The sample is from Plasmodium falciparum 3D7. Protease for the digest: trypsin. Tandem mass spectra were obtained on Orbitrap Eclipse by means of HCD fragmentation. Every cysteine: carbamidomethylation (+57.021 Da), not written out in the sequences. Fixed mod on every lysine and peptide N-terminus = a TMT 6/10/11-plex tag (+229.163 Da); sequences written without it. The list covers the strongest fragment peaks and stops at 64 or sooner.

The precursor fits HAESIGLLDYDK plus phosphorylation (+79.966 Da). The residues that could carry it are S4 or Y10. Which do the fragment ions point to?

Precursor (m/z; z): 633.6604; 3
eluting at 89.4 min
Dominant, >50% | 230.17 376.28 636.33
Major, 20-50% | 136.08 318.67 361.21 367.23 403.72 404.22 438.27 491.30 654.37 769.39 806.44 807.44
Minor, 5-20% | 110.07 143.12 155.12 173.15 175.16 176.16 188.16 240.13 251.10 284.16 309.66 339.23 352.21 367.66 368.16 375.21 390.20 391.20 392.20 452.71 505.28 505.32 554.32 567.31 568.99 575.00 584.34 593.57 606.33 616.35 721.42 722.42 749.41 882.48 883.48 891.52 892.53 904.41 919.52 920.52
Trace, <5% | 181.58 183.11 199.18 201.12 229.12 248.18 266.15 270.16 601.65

Supporting ion data: y3 at 654.37, y4 at 769.39 and y5 at 882.48. Fit: S4, not Y10. HAES[Phospho]IGLLDYDK, with S4 as the site.

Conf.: 0.99
Peak annotations: 376.28 y1, 491.30 y2, 654.37 y3, 769.39 y4, 882.48 y5, 367.23 b1, 438.27 b2, 567.31 b3, 284.16 b3^2+, 367.66 b4^2+, 904.41 b6, 452.71 b6^2+, 636.33 b4-H3PO4, 318.67 b4-H3PO4^2+, 749.41 b5-H3PO4, 375.21 b5-H3PO4^2+, 806.44 b6-H3PO4, 403.72 b6-H3PO4^2+, 919.52 b7-H3PO4, 339.23 a1, 201.12 int. LD-CO, 229.12 int. LD, 110.07 imm(H), 136.08 imm(Y), 230.17 cleaved tag